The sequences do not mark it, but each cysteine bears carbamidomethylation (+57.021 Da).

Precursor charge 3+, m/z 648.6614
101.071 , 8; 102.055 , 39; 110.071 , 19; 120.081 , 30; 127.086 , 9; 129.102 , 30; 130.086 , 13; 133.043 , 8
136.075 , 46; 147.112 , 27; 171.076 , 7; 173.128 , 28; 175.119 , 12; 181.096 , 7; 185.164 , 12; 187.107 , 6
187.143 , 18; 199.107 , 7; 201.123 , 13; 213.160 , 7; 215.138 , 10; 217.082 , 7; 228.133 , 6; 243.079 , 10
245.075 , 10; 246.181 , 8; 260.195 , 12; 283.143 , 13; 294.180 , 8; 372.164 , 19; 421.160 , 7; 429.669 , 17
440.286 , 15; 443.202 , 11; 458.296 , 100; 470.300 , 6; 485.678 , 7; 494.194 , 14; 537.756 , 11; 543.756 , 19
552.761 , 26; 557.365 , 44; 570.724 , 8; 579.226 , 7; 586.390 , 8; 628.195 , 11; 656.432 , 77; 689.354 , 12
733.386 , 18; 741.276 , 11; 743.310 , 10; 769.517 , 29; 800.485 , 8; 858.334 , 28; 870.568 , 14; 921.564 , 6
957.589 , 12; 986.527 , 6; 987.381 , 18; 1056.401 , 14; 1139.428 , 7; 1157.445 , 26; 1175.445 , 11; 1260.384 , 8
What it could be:
#1 YAHAGENDESTIVVPTLK	0.99
Elemental formula: C85H134N22O30; Calculated monoisotopic mass: 1942.9636 Da; Error: -0.6 ppm; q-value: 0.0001; Measured neutral mass: 1942.962 Da
Peak labels: 458.296 (y4+); 656.432 (y6+); 136.075 (Imm-Y); 557.365 (y5+); 102.055 (Imm-E); 129.102 (y1-H2O+); 769.517 (y7+); 858.334 (b8+); 147.112 (y1+); 1157.445 (b11-H2O+); 110.071 (Imm-H); 372.164 (b3+); 987.381 (b9+); 187.143 (internal TI-CO); 429.669 (b8++); 440.286 (y4-H2O+); 870.568 (y8+); 1056.401 (b10-H2O+); 494.194 (b9++); 130.086 (y1-NH3+); 260.195 (y2+); 185.164 (internal IV-CO); 957.589 (y9+); 1175.445 (b11+); 443.202 (b4+); 245.075 (internal DE); 215.138 (internal TI); 743.310 (b7+); 217.082 (internal ES); 213.160 (internal IV); 579.226 (b11-H2O++); 199.107 (internal PT); 421.160 (b8-NH3++); 181.096 (internal PT-H2O); 485.678 (b9-NH3++); 470.300 (y9-H2O++)

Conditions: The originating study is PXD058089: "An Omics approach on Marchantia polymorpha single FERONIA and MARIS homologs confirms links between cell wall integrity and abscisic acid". Source species: Marchantia polymorpha. The study compares Marchantia polymorpha knock-down mutants of the FERONIA homolog (Mpfer-1) and the MARIS homolog (Mpmri-1) with wild-type Tak-1 and Tak-2 by transcriptomics and proteomics. It asks how these cell wall integrity components regulate defense and abscisic acid responses. Experimental condition: run type: fraction series; material: thallus with rhizoids; pooled conditions: Tak-1, Tak-2, Mpfer-1, Mpmri-1; extract: strong cation exchange fractionation; fraction: SCX fraction 7. The enzyme used for digestion was trypsin. Instrument: Q Exactive Plus (fragmentation by HCD).